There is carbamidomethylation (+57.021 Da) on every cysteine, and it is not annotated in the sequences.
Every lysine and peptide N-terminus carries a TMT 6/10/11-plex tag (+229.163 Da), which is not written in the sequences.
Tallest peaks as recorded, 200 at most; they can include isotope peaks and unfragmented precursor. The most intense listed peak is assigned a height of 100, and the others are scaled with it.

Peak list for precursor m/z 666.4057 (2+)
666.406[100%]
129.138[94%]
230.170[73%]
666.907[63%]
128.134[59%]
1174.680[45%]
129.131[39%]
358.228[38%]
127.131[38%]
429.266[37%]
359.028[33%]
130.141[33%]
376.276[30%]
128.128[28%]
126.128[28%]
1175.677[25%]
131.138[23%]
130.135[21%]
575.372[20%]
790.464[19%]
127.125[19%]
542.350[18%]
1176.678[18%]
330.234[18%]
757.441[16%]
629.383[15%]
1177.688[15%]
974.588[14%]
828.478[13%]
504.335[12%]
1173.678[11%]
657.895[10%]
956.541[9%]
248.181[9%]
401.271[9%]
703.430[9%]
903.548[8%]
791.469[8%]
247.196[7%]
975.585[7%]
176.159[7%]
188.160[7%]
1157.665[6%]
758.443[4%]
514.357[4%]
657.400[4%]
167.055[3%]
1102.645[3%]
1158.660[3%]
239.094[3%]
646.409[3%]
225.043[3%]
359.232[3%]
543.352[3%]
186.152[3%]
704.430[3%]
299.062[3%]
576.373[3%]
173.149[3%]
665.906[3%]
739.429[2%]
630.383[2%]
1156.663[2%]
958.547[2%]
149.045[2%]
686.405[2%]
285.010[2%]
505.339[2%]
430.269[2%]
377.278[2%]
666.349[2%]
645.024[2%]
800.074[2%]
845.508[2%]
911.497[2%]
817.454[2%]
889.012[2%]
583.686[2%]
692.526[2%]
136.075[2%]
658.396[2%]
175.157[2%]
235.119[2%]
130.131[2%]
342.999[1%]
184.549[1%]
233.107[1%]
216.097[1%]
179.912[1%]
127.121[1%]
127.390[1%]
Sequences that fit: {"QALSQAQK": 0.99}
Modified residues: only the fixed ones | Elemental formula: C52[13C]8H104N14[15N]2O17 | Precursor error: -0.4 ppm | Share of listed intensity explained: 79% | Cleavages seen: 7 of 7 | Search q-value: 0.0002 | Protein: TATA element modulatory factor (TMF1, P82094) | Position in protein: 15-22 | Protein's organism: Homo sapiens | Stretches of unproven order: none
Ion assignments: 126.128 reporter, 127.121 reporter, 127.125 reporter, 127.131 reporter, 128.128 reporter, 128.134 reporter, 129.131 reporter, 129.138 reporter, 130.131 reporter, 130.135 reporter, 130.141 reporter, 131.138 reporter, 216.097 int SQ, 230.170 cleaved tag, 330.234 a1, 358.228 b1, 359.232 b1 isotope, 376.276 y1, 377.278 y1 isotope, 401.271 a2, 429.266 b2, 430.269 b2 isotope, 504.335 y2, 505.339 y2 isotope, 514.357 a3, 542.350 b3, 543.352 b3 isotope, 575.372 y3, 576.373 y3 isotope, 629.383 b4, 630.383 b4 isotope, 657.400 precursor-H2O 2+, 657.895 precursor-NH3 2+, 658.396 precursor-NH3 2+ isotope, 666.406 precursor 2+, 666.907 precursor 2+ isotope, 686.405 y4-NH3, 703.430 y4, 704.430 y4 isotope, 739.429 b5-H2O, 757.441 b5, 758.443 b5 isotope, 790.464 y5, 791.469 y5 isotope, 828.478 b6, 903.548 y6, 956.541 b7, 974.588 y7, 975.585 y7 isotope

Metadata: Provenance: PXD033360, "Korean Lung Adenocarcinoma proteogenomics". The analysed material came from Homo sapiens. Cryo-pulverized tissue lysed in 8 M urea, reduced, alkylated, LysC/trypsin digested, TMT 10-plex labelled, high-pH reversed-phase fractionated (24 fractions), nanoLC C18 50 cm, 180 min gradient, Q Exactive DDA HCD. Sample conditions: material: lung tissue; clinical group: never-smoker lung adenocarcinoma without EGFR or ALK alteration; extract: tryptic peptides, high-pH reversed-phase fraction, global proteome; fraction: 4. Protease used: trypsin. Spectra were recorded on Q Exactive using HCD fragmentation.